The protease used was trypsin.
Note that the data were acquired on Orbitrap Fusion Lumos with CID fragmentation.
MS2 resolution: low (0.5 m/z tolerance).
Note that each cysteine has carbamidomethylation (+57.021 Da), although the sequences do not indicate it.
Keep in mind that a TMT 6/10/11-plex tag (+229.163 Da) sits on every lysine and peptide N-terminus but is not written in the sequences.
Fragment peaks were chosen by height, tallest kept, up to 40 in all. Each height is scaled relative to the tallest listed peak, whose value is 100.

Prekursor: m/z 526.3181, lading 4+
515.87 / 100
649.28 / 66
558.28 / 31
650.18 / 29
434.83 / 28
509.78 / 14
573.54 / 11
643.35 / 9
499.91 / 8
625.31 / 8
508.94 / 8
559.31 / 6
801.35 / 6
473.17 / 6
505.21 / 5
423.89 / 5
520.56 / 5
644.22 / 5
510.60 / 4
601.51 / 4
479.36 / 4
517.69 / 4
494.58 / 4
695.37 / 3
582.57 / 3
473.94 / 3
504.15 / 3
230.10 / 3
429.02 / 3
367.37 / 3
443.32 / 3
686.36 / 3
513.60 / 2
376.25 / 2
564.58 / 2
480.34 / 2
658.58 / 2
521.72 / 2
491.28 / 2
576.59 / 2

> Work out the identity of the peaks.
y2²⁺ = 367.37; y1 = 376.25; y3²⁺ = 423.89; y7³⁺ = 434.83; b3 = 443.32; b7²⁺ = 479.36; y5²⁺ = 508.94; y9-H2O³⁺ = 509.78; y9³⁺ = 515.87; b4 = 558.28; b4+i = 559.31; y6²⁺ = 573.54; b5 = 686.36; b6 = 801.35

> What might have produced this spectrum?
  AAADQDREAVLKK [very strong]

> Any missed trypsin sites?
2 skipped, after R7 and K12.